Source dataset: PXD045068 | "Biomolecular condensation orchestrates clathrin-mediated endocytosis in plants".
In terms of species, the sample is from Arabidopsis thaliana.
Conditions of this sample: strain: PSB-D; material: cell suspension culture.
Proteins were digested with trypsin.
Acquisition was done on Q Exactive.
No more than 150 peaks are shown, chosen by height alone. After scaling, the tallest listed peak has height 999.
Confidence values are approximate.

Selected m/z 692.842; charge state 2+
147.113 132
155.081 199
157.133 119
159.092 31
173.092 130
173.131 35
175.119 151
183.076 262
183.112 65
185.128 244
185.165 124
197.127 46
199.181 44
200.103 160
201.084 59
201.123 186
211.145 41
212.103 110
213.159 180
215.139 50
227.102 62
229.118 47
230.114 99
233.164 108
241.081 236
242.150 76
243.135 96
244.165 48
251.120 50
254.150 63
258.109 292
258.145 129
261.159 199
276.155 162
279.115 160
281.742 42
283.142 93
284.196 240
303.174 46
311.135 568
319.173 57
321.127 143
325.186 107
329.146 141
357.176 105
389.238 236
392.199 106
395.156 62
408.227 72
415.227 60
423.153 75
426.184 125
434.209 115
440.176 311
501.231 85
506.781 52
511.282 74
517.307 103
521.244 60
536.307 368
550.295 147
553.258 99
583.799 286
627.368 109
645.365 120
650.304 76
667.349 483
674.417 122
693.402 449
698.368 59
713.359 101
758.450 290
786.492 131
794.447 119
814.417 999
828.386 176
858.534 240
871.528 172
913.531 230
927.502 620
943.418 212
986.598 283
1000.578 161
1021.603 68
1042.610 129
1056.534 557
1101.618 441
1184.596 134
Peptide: EAQELFMFLEK (very high)
Mods: none
Molecular formula: C64H97N13O19S
Explained intensity: 41%
Stretches of unproven order: E1-A2
Assignments:
- y6, 814.417
- y7, 927.502
- b3-18, 311.135
- y8, 1056.534
- y5, 667.349
- y4, 536.307
- b4-18, 440.176
- y9-18(2+), 583.799
- b2-18, 183.076
- y3, 389.238
- y2, 276.155
- b3, 329.146
- y9, 1184.596
- y1, 147.113
- a2, 173.092
- y2-18, 258.145
- internal FMF, 426.184
- internal LFM, 392.199
- b5-18, 553.258
- internal ELFM, 521.244
- b2, 201.084
Probable second peptide in the scan: KNPLNLGGINLDDYFVER (3+), giving y1 175.119, y4 550.295, y5 713.359, b8 794.447, y6 828.386, y7 943.418